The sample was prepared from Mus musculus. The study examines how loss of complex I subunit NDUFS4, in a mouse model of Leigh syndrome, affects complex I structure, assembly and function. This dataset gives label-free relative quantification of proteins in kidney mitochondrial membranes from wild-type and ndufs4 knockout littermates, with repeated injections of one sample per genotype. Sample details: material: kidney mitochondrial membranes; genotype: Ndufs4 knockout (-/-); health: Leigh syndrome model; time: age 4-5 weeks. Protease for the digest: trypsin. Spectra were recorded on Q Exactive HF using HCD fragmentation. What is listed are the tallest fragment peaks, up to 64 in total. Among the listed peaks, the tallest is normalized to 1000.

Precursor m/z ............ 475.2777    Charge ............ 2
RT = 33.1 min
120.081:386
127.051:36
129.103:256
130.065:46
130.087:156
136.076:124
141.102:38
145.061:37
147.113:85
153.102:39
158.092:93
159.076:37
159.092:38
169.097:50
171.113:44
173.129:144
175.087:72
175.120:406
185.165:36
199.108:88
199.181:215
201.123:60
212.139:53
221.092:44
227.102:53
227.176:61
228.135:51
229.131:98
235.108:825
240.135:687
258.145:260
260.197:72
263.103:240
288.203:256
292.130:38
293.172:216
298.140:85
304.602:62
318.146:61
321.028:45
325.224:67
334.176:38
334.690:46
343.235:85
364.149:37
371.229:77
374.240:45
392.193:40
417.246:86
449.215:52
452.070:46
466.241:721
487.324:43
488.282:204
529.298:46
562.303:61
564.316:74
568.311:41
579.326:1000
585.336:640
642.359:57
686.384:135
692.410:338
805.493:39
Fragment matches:
y1+: 175.120
y4+: 579.326
y5+: 692.410
y6+: 805.493
b2+: 145.061
b3+: 258.145
b4+: 371.229
y1-NH3+: 158.092
y4-NH3+: 562.303
b2-H2O+: 127.051
b3-H2O+: 240.135
a4+: 343.235
immonium F: 120.081
Possible peptides:
1) GSLLRTFR [0.40]
Precursor neutral mass: 948.541 Da